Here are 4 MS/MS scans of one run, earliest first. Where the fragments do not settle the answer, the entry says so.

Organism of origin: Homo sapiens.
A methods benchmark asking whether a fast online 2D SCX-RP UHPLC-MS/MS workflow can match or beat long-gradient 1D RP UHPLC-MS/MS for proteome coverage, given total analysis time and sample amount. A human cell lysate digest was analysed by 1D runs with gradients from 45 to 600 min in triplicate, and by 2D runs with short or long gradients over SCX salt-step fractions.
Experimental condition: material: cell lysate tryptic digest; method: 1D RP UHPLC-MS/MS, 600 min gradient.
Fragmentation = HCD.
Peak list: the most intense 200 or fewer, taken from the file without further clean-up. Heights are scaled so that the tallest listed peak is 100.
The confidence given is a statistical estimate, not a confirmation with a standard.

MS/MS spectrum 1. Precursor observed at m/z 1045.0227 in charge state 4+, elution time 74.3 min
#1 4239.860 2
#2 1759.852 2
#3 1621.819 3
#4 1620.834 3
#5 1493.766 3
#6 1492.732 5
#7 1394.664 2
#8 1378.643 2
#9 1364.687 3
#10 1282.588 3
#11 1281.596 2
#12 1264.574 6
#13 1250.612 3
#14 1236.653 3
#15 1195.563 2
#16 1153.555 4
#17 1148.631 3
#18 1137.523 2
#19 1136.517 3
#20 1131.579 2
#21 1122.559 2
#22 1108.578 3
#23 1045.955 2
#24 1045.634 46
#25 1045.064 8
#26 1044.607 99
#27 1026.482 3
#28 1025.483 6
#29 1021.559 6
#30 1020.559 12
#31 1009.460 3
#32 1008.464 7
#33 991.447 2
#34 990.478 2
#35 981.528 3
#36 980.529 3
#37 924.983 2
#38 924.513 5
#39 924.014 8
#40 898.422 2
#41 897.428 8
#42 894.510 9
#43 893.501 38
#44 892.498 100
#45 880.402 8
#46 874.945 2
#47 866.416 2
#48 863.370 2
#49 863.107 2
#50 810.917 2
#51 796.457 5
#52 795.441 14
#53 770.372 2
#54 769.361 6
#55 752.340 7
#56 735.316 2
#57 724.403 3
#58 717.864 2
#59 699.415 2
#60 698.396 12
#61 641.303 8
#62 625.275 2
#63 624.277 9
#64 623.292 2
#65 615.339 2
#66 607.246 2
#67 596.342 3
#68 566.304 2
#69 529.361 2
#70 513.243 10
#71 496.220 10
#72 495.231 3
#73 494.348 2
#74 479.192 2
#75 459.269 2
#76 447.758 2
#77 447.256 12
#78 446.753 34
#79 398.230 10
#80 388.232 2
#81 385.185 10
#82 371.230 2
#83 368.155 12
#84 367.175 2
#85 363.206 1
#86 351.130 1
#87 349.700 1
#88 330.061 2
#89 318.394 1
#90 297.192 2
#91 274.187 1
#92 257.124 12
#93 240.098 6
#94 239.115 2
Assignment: LKPQQ(deam)QQQQQQQQQQQQQQQQQQQQQPPPAAANVR
Posterior probability: 50%
Alternative assignments: LKPQ(deam)QQQQQQQQQQQQQQQQQQQQQQPPPAAANVR (45%)
Ions assigned (first sequence):
| m/z | ion |
|---|---|
| 257.12 | internal QQ |
| 274.19 | y2 |
| 349.70 | y7++ |
| 363.21 | internal PPPA |
| 385.19 | internal QQQ |
| 388.23 | y3 |
| 398.23 | y8++ |
| 446.75 | y9++ |
| 447.26 | y9++ M+1 |
| 447.76 | y9++ M+2 |
| 459.27 | y4 |
| 513.24 | internal QQQQ |
| 566.30 | y11-NH3++ |
| 596.34 | b5 |
| 698.40 | y7 |
| 724.40 | b6 |
| 795.44 | y8 |
| 810.92 | b13++ |
| 866.42 | b14-NH3++ |
| 874.95 | b14++ |
| 892.50 | y9 |
| 893.50 | y9 M+1 |
| 894.51 | y9 M+2 |
| 980.53 | b8 |
| 981.53 | b8 M+1 |
| 1020.56 | y10 |
| 1021.56 | y10 M+1 |
| 1108.58 | b9 |
| 1122.56 | b18-NH3++ |
| 1131.58 | y11-NH3 |
| 1148.63 | y11 |
| 1236.65 | b10 |
| 1250.61 | b20-NH3++ |
| 1364.69 | b11 |
| 1378.64 | b22-NH3++ |
| 1492.73 | b12 |
| 1620.83 | b13 |

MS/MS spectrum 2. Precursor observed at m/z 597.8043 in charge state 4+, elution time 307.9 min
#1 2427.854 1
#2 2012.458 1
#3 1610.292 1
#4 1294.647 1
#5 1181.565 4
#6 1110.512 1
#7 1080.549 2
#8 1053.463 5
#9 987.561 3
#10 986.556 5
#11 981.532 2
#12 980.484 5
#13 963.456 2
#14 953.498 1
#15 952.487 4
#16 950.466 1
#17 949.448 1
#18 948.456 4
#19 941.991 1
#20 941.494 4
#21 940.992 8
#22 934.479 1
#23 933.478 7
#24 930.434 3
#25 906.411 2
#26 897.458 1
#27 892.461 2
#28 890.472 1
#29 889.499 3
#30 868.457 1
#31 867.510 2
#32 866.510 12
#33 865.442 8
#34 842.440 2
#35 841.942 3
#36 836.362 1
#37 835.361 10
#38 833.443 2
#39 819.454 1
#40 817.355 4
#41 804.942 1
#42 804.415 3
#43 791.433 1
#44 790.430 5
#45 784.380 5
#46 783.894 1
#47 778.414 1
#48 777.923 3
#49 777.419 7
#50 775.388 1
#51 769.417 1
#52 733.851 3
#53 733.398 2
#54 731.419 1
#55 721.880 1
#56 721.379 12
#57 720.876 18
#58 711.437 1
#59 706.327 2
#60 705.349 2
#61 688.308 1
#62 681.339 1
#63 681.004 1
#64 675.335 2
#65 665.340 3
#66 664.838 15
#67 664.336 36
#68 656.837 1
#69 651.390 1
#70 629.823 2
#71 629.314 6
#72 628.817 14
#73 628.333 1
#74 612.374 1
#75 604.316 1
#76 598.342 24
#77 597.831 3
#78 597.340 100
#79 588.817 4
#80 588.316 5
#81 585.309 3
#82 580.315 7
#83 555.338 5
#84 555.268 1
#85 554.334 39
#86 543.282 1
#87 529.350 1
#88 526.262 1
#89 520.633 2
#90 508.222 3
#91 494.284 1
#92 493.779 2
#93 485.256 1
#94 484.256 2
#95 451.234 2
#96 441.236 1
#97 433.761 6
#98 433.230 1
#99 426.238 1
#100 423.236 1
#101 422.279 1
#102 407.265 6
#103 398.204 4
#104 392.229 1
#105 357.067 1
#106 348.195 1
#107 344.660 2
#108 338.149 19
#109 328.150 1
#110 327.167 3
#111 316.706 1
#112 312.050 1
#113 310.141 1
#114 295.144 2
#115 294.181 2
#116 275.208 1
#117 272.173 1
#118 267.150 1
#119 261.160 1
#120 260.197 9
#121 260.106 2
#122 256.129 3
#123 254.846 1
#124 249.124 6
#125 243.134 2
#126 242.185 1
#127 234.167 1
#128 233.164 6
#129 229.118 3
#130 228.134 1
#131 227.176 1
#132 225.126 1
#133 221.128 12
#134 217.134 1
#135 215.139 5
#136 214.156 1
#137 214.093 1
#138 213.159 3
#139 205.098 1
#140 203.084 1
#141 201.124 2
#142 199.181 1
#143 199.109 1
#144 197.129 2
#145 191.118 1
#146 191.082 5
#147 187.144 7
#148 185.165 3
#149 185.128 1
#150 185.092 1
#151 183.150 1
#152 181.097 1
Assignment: TFVC(cam)PTEIIAFSDRAEEFKK
Posterior probability: 98%
Alternative assignments: n/a
PTMs: carbamidomethylation on C4; Backbone bonds with an ion: 11 of 19
Ions assigned:
| m/z | ion |
|---|---|
| 221.13 | a2 |
| 249.12 | b2 |
| 275.21 | y2 |
| 310.14 | internal PTE-H2O |
| 328.15 | internal PTE |
| 348.20 | b3 |
| 422.28 | y3 |
| 441.24 | internal PTEI |
| 508.22 | b4 |
| 628.82 | y10++ |
| 629.31 | y10++ M+1 |
| 664.34 | y11++ |
| 664.84 | y11++ M+1 |
| 665.34 | y11++ M+2 |
| 681.00 | y17+++ |
| 681.34 | y17+++ M+1 |
| 688.31 | b6-H2O |
| 706.33 | b6 |
| 720.88 | y12++ |
| 721.38 | y12++ M+1 |
| 721.88 | y12++ M+2 |
| 733.40 | y6-H2O |
| 777.42 | y13++ |
| 777.92 | y13++ M+1 |
| 817.36 | b7-H2O |
| 833.44 | y14-NH3++ |
| 835.36 | b7 |
| 836.36 | b7 M+1 |
| 841.94 | y14++ |
| 842.44 | y14++ M+1 |
| 889.50 | y7-H2O |
| 890.47 | y7-NH3 |
| 892.46 | y15++ |
| 930.43 | b8-H2O |
| 940.99 | y16++ |
| 941.49 | y16++ M+1 |
| 941.99 | y16++ M+2 |
| 948.46 | b8 |

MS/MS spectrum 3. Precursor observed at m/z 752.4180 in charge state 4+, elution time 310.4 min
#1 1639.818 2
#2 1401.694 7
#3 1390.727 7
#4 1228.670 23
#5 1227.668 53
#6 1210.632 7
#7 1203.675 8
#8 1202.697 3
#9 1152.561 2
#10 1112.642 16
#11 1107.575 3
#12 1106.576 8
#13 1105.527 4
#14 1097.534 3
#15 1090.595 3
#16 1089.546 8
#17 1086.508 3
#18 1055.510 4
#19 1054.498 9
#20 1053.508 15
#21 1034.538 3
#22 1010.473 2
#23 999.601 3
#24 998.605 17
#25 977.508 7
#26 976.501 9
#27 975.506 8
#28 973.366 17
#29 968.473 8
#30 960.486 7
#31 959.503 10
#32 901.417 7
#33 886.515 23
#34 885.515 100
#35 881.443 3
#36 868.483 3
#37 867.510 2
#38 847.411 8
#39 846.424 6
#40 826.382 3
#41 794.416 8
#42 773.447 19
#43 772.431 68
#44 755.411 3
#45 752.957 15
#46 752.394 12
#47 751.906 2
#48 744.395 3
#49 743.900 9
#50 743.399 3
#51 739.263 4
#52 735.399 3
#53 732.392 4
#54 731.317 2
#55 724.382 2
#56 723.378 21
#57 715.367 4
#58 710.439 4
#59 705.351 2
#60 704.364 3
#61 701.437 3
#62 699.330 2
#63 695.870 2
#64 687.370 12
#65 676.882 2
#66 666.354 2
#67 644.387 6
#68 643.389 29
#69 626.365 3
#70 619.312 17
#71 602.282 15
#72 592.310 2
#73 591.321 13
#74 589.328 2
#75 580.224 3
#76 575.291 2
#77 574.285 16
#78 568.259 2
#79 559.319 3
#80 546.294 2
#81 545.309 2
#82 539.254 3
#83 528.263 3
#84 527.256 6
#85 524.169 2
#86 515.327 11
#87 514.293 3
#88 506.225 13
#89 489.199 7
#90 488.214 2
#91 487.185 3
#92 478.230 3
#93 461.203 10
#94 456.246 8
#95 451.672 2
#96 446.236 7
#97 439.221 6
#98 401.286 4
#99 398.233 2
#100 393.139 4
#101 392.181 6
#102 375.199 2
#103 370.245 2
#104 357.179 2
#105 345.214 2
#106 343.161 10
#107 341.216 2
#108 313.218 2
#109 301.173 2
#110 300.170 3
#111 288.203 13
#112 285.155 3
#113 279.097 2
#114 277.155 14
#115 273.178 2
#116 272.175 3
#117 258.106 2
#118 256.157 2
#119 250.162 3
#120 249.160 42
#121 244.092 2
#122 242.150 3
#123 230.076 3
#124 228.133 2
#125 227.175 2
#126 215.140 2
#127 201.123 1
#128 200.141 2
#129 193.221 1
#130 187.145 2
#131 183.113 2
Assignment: (carb)-LRDDPIISTHLAKLYDNLLEQNLIR
Posterior probability: 90%
Alternative assignments: n/a
PTMs: carbamylation on the N-terminus; Backbone bonds with an ion: 10 of 24
Ions assigned:
| m/z | ion |
|---|---|
| 183.11 | internal IS-H2O |
| 200.14 | internal AK |
| 201.12 | internal IS |
| 227.18 | internal II |
| 228.13 | internal NL |
| 230.08 | internal DN |
| 249.16 | internal LY-CO |
| 250.16 | internal LY-CO M+1 |
| 258.11 | internal EQ |
| 277.16 | internal LY |
| 279.10 | internal YD |
| 288.20 | y2 |
| 341.22 | internal NLL |
| 343.16 | internal DNL |
| 392.18 | internal LYD |
| 393.14 | internal YDN |
| 401.29 | y3 |
| 456.25 | internal DNLL |
| 506.23 | internal LYDN |
| 515.33 | y4 |
| 626.37 | y5-NH3 |
| 643.39 | y5 |
| 644.39 | y5 M+1 |
| 695.87 | y11++ |
| 743.90 | b13-NH3++ |
| 755.41 | y6-NH3 |
| 772.43 | y6 |
| 867.51 | y7-H2O |
| 868.48 | y7-NH3 |
| 885.52 | y7 |
| 886.52 | y7 M+1 |
| 998.61 | y8 |
| 999.60 | y8 M+1 |
| 1112.64 | y9 |
| 1210.63 | y10-NH3 |
| 1227.67 | y10 |
| 1228.67 | y10 M+1 |
| 1390.73 | y11 |

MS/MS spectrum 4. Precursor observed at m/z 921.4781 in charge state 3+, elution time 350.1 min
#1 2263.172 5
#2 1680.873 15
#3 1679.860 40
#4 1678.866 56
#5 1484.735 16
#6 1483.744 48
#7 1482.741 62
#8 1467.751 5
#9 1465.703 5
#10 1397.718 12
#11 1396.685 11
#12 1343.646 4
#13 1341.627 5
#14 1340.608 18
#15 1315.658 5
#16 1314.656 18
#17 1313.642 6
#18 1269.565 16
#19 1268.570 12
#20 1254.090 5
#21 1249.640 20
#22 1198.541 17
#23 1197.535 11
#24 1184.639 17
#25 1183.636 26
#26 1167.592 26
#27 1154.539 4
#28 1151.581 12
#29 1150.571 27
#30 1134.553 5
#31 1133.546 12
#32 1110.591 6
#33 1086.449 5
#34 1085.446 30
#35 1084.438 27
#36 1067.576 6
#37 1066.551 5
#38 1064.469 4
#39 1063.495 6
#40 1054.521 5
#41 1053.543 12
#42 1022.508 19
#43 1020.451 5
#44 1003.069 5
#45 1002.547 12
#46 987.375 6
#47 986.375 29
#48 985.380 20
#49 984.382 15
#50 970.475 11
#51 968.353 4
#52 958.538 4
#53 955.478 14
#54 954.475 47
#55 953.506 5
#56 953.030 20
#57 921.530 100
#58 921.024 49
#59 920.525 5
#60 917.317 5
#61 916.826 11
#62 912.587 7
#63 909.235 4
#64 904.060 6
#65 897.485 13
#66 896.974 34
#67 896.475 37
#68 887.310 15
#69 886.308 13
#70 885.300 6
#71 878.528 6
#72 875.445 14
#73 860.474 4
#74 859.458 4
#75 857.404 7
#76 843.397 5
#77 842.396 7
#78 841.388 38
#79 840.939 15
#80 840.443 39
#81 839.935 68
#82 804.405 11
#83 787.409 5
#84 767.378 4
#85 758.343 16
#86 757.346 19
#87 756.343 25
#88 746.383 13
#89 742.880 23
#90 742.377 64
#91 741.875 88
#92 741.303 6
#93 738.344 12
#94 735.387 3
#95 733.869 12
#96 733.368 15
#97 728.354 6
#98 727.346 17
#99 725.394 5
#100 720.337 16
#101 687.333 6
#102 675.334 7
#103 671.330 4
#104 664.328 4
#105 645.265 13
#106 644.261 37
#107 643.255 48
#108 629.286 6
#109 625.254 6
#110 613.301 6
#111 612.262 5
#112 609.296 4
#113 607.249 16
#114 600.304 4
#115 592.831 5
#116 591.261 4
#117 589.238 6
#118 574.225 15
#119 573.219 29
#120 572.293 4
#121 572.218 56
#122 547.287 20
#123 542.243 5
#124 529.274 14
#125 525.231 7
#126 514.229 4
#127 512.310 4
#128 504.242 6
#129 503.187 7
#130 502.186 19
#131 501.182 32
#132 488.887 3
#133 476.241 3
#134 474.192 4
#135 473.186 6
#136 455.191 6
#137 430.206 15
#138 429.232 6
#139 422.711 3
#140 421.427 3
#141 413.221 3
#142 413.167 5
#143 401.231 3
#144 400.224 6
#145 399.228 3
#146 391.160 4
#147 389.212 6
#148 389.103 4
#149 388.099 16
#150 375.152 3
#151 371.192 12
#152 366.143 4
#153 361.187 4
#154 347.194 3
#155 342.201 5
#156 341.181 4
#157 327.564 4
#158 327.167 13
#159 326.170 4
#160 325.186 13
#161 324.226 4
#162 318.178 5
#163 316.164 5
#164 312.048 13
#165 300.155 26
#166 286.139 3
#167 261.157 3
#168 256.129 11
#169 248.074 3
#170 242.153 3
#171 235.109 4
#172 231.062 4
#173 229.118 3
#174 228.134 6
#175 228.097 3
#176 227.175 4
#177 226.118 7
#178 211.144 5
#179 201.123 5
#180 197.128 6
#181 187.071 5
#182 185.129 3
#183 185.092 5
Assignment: ADLAGNSEVILPVPAFNVINGGSHAGNK selected as M+1
Posterior probability: 90%
Alternative assignments: n/a
PTMs: none; Backbone bonds with an ion: 20 of 27
Ions assigned:
| m/z | ion |
|---|---|
| 185.13 | internal LA |
| 187.07 | b2 |
| 197.13 | internal PV |
| 201.12 | internal DL-CO |
| 211.14 | internal LP |
| 227.18 | internal IL |
| 228.13 | internal IN |
| 229.12 | internal DL |
| 261.16 | y2 |
| 300.16 | b3 |
| 316.16 | internal PAF |
| 318.18 | y3 |
| 324.23 | internal ILP |
| 342.20 | internal EVI |
| 361.19 | internal FNV |
| 371.19 | b4 |
| 389.21 | y4 |
| 429.23 | internal SEVI |
| 430.21 | internal PAFN |
| 525.23 | b6-NH3 |
| 529.27 | internal PAFNV |
| 612.26 | b7-NH3 |
| 613.30 | y6 |
| 629.29 | b7 |
| 727.35 | y8 |
| 728.35 | y8 M+1 |
| 733.37 | y15-NH3++ |
| 733.87 | y15-NH3++ M+1 |
| 741.30 | b8-NH3 |
| 741.88 | y15++ |
| 742.38 | y15++ M+1 |
| 742.88 | y15++ M+2 |
| 839.94 | y17++ |
| 840.44 | y17++ M+1 |
| 840.94 | y17++ M+2 |
| 841.39 | y9 |
| 842.40 | y9 M+1 |
| 843.40 | y9 M+2 |
| 857.40 | b9 |
| 896.48 | y18++ |
| 896.97 | y18++ M+1 |
| 953.03 | y19++ |
| 954.48 | y10 |
| 955.48 | y10 M+1 |
| 970.48 | b10 |
| 1002.55 | y20++ |
| 1053.54 | y11 |
| 1066.55 | b11-NH3 |
| 1110.59 | y22++ |
| 1150.57 | y12-NH3 |
| 1151.58 | y12-NH3 M+1 |
| 1167.59 | y12 |
| 1314.66 | y13 |
| 1315.66 | y13 M+1 |
| 1465.70 | y15-NH3 |
| 1482.74 | y15 |
| 1483.74 | y15 M+1 |
| 1484.74 | y15 M+2 |
| 1678.87 | y17 |
| 1679.86 | y17 M+1 |
| 1680.87 | y17 M+2 |